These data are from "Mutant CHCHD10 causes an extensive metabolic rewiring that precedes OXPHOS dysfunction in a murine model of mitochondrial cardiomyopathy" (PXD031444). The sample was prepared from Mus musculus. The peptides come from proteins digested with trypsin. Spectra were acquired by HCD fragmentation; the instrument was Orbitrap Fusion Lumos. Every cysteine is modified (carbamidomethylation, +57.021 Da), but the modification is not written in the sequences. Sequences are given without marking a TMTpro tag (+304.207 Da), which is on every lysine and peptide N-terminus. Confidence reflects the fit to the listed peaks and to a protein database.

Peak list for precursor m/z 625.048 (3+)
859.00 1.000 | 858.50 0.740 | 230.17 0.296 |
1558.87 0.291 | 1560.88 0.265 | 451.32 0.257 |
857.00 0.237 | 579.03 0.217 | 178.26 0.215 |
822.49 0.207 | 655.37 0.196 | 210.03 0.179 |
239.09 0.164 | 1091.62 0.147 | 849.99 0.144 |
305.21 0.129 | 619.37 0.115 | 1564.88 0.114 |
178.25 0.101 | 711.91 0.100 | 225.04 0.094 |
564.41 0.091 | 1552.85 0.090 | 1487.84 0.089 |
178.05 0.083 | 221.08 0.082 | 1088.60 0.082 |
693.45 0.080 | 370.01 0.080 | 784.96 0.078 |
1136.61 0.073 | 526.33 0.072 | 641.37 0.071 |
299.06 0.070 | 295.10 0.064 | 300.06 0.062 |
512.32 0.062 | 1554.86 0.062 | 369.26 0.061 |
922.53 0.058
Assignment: KANEEELK [confident]
Modifications: only the fixed ones
Calculated mass: 1872.1138 Da
Protein match: 26S proteasome non-ATPase regulatory subunit 6 (Psmd6, Q99JI4)
Precursor neutral mass: 1872.122 Da
Peak assignments:
| m/z | ion |
|---|---|
| 451.32 | y1+ |
| 564.41 | y2+ |
| 693.45 | y3+ |
| 822.49 | y4+ |
| 1136.61 | y7+ |
| 369.26 | b1++ |
| 526.33 | b4++ |
| 655.37 | b6++ |
| 711.91 | b7++ |
| 619.37 | precursor-NH3+++ |
| 305.21 | intact tag |